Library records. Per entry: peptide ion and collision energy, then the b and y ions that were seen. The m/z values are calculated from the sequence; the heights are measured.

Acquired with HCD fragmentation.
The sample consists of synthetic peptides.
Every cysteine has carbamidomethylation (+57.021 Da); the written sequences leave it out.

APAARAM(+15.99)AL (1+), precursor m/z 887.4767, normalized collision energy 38
169.097		60 "b2"
240.134		97 "b3"
311.171		72 "b4"
467.272		100 "b5"
538.310		24 "b6"

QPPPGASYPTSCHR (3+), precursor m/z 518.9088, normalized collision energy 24
175.119		1 "y1"
226.119		1 "b2"
280.124		1 "y4^2"
323.171		2 "b3"
379.174		34 "y6^2"
460.706		3 "y7^2"
472.209		1 "y3"
504.222		4 "y8^2"
559.241		9 "y4"
568.251		6 "y10^2"
616.777		41 "y11^2"
635.315		1 "b7"
660.288		8 "y5"
665.304		100 "y12^2"
757.341		27 "y6"
798.378		1 "b8"

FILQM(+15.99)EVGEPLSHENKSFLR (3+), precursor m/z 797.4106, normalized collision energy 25
175.119		7 "y1"
261.160		98 "b2"
288.203		2 "y2"
374.244		23 "b3"
435.271		1 "y3"
502.302		13 "b4"
515.775		6 "y8^2"
522.303		5 "y4"
559.291		8 "y9^2"
615.833		2 "y10^2"
649.338		7 "b5"
664.359		59 "y11^2"
728.881		10 "y12^2"
749.374		4 "b13^2"
757.392		100 "y13^2"
764.441		4 "y6"
778.380		9 "b6"
806.926		49 "y14^2"
871.447		50 "y15^2"
877.449		11 "b7"
893.484		5 "y7"
944.965		97 "y16^2"
978.480		2 "b17^2"
1008.994		40 "y17^2"
1030.543		4 "y8"
1063.513		3 "b9"
1065.536		63 "y18^2"
1117.575		4 "y9"
1327.712		7 "y11"
1513.776		2 "y13"

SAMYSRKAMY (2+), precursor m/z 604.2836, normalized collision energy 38
159.076		41 "b2"
182.081		49 "y1"
290.117		13 "b3"
313.122		9 "y2"
448.226		12 "b8^2"
459.729		8 "y7^2"
512.254		7 "y4"
525.249		9 "y8^2"
560.768		3 "y9^2"
668.355		10 "y5"
696.313		3 "b6"
755.387		71 "y6"
824.408		19 "b7"
895.445		12 "b8"
918.450		100 "y7"
1026.486		6 "b9"
1049.491		64 "y8"

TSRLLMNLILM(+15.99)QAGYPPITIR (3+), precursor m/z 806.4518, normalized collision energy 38
175.119		71 "y1"
348.724		20 "y6^2"
389.251		17 "y3"
465.265		19 "b8^2"
521.807		13 "b9^2"
599.388		25 "y5"
696.440		100 "y6"
702.397		15 "b6"
816.440		44 "b7"
859.504		14 "y7"
916.525		82 "y8"
929.524		63 "b8"
987.562		37 "y9"
1042.608		49 "b9"
1115.621		28 "y10"
1155.692		28 "b10"

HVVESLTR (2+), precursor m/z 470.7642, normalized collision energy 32
175.119		7 "y1"
237.135		45 "b2"
276.167		1 "y2"
336.203		3 "b3"
383.708		1 "b7^2"
389.251		1 "y3"
465.246		1 "b4"
476.283		12 "y4"
552.278		1 "b5"
605.325		15 "y5"
665.362		1 "b6"
704.394		100 "y6"
766.409		1 "b7"
803.462		38 "y7"

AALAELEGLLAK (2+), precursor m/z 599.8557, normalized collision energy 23
143.081		20 "b2"
147.113		14 "y1"
218.150		24 "y2"
256.166		75 "b3"
327.203		46 "b4"
331.234		21 "y3"
436.758		3 "y8^2"
444.318		7 "y4"
456.245		32 "b5"
472.277		5 "y9^2"
501.340		41 "y5"
528.819		100 "y10^2"
564.337		8 "y11^2"
569.329		23 "b6"
630.382		48 "y6"
698.372		14 "b7"
743.466		55 "y7"
755.393		6 "b8"
868.477		12 "b9"
872.509		80 "y8"
943.546		81 "y9"
981.562		8 "b10"
1052.599		5 "b11"
1056.630		16 "y10"

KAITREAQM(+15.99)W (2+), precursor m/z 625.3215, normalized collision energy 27
200.139		14 "b2"
205.097		15 "y1"
313.223		14 "b3"
352.133		39 "y2"
385.730		2 "b7^2"
414.271		3 "b4"
449.759		20 "b8^2"
480.191		6 "y3"
523.277		100 "b9^2"
525.755		2 "y8^2"
551.228		3 "y4"
680.271		2 "y5"
699.415		10 "b6"
770.452		21 "b7"
836.372		10 "y6"
898.510		52 "b8"
937.420		34 "y7"
1045.546		11 "b9"
1050.504		52 "y8"
1121.541		60 "y9"

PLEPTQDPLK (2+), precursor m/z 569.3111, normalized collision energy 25
147.113		4 "y1"
211.144		44 "b2"
340.187		55 "b3"
351.195		1 "y6^2"
357.250		25 "y3"
399.721		5 "y7^2"
437.239		1 "b4"
464.243		2 "y8^2"
472.277		4 "y4"
520.785		1 "y9^2"
538.287		1 "b5"
600.335		2 "y5"
666.346		2 "b6"
701.383		3 "y6"
781.373		19 "b7"
798.436		100 "y7"
927.478		55 "y8"
991.509		3 "b9"
1040.562		15 "y9"

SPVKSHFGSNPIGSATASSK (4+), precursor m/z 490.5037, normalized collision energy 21
147.113		3 "y1"
185.092		1 "b2"
284.160		1 "b3"
326.169		2 "y7^2"
354.680		3 "y8^2"
380.193		4 "b11^3"
392.211		2 "b7^2"
392.214		2 "y4"
417.888		2 "b12^3"
436.895		2 "b13^3"
464.238		3 "b9^2"
493.262		8 "y5"
521.259		100 "b10^2"
546.946		1 "b17^3"
564.299		2 "y6"
569.786		18 "b11^2"
626.328		5 "b12^2"
651.331		4 "y7"
654.838		3 "b13^2"
698.354		2 "b14^2"
708.352		67 "y8"
733.873		1 "b15^2"
819.915		1 "b17^2"

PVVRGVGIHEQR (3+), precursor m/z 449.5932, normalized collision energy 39
175.119		100 "y1"
197.128		23 "b2"
285.143		71 "y4^2"
303.178		88 "y2"
333.208		15 "b7^2"
432.220		77 "y3"
569.279		69 "y4"
575.826		43 "y10^2"
625.360		71 "y11^2"
665.409		83 "b7"
739.385		16 "y6"
778.493		38 "b8"
895.474		16 "y8"